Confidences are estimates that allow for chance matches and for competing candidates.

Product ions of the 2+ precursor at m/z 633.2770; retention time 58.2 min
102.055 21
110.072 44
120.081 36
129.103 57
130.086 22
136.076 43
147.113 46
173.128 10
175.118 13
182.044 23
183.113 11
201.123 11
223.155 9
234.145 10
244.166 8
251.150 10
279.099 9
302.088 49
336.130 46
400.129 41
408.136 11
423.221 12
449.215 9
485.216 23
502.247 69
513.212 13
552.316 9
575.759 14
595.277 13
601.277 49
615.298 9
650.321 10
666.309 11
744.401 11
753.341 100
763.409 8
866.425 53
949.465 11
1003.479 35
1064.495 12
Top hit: DM(ox)HISAGDFEK (0.99)
Modified residues: oxidation on M2; Formula: C53H80N14O20S; Precursor error: +0.0 ppm; Bond coverage: 8 of 10; Precursor neutral mass: 1264.539 Da; Order not shown by the fragments: G7-D8, F9-E10
Marked peaks:
102.055 21 imm. E
110.072 44 imm. H
120.081 36 imm. F
129.103 57 y1-H2O+
130.086 22 y1-NH3+
136.076 43 ?
147.113 46 y1+
173.128 10 internal IS-CO
175.118 13 ?
182.044 23 ?
183.113 11 internal IS-H2O
201.123 11 internal IS
223.155 9 internal HI-CO
234.145 10 ?
244.166 8 ?
251.150 10 internal HI
279.099 9 ?
302.088 49 ?
336.130 46 b3-CH4SO+
400.129 41 b3+
408.136 11 ?
423.221 12 y3+
449.215 9 b4-CH4SO+
485.216 23 a4+
502.247 69 y9++
513.212 13 b4+
552.316 9 ?
575.759 14 y10++
595.277 13 y5+
601.277 49 p-CH4SO++
615.298 9 ?
650.321 10 ?
666.309 11 y6+
744.401 11 ?
753.341 100 y7+
763.409 8 ?
866.425 53 y8+
949.465 11 ?
1003.479 35 y9+
1064.495 12 ?

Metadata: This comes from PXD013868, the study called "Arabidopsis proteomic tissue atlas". The material is from Arabidopsis thaliana. Experimental condition: strain: Columbia-0; genotype: wild type. Digestion enzyme: trypsin. The mass spectrometer used was Q Exactive HF, with HCD as the fragmentation method.